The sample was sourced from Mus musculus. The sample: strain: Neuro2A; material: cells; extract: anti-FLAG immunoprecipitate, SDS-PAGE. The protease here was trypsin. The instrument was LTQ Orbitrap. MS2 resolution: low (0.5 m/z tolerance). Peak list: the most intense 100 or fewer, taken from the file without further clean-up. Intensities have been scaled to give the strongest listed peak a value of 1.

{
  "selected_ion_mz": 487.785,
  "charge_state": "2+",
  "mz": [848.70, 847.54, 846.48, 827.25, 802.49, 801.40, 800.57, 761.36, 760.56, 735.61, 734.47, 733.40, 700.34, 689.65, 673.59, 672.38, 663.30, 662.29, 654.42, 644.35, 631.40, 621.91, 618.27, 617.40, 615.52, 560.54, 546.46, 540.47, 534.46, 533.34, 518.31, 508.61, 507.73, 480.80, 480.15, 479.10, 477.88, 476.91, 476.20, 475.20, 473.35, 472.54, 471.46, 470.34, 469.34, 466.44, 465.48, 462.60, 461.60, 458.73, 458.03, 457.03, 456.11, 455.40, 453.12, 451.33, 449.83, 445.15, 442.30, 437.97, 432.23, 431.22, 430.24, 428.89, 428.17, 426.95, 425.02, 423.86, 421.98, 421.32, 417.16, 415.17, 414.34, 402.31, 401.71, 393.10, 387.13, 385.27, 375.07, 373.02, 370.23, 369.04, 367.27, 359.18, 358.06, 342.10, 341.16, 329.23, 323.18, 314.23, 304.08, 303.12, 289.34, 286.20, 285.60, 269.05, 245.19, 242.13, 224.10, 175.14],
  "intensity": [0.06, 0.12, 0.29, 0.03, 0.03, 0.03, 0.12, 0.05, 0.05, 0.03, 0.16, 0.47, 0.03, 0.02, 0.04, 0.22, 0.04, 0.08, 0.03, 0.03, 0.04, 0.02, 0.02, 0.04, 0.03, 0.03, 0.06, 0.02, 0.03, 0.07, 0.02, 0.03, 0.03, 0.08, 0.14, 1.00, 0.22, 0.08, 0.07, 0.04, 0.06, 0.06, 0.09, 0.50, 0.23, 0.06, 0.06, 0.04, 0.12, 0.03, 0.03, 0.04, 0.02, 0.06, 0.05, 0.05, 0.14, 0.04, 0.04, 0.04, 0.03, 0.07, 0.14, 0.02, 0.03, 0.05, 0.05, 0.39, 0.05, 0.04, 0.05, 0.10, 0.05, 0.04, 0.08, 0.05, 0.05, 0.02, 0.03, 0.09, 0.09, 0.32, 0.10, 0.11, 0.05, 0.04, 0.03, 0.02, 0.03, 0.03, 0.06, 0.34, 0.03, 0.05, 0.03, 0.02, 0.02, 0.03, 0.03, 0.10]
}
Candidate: KLAETEKR, probability 0.95
Formula: C41H75N13O14; Calculated monoisotopic mass: 973.5556 Da; Bonds covered: 6 of 7; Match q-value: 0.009; Organism: Mus musculus; Order taken from the database: T5-E6
Matched peaks: 175.14: y(1); 242.13: b(2); 286.20: y(2)-NH3; 303.12: y(2); 367.27: y(6)++; 423.86: y(7)++; 442.30: b(4); 479.10: prec-H2O++; 533.34: y(4); 534.46: y(4) 13C; 654.42: b(6)-H2O; 662.29: y(5); 663.30: y(5) 13C; 672.38: b(6); 733.40: y(6); 734.47: y(6) 13C; 800.57: b(7); 801.40: b(7) 13C; 846.48: y(7); 847.54: y(7) 13C